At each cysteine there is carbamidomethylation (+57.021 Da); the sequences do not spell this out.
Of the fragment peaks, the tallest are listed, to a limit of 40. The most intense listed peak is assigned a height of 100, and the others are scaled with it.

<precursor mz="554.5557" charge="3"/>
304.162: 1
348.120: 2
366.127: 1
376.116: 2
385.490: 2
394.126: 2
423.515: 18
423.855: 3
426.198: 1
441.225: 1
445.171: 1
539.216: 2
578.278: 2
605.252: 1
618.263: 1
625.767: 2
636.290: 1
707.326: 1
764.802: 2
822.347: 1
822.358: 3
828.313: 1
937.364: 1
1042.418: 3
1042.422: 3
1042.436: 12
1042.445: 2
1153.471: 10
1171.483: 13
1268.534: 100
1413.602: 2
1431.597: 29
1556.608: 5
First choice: DDYPEGYDEHHER
Assignment confidence: 99%
Theoretical neutral mass: 1660.6390 Da
Precursor error: +3.8 ppm
Matched intensity: 86%
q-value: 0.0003
Measured neutral mass: 1660.645 Da
Stretches of unproven order: G6-Y7, E12-R13
Ion assignments: y2 = 304.162; y3 = 441.225; y4 = 578.278; y5 = 707.326; y6 = 822.347; y8 = 1042.436; y9 = 1171.483; y10 = 1268.534; y10+++ = 423.515; y11 = 1431.597; b3 = 394.126; y9-H2O = 1153.471; y10-H2O++ = 625.767; y11-H2O = 1413.602; y12-H2O++ = 764.802; b3-H2O = 376.116; a3 = 366.127

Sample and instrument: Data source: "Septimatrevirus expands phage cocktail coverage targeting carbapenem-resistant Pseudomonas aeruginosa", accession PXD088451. The peptides come from proteins digested with trypsin. For these measurements the instrument was timsTOF HT.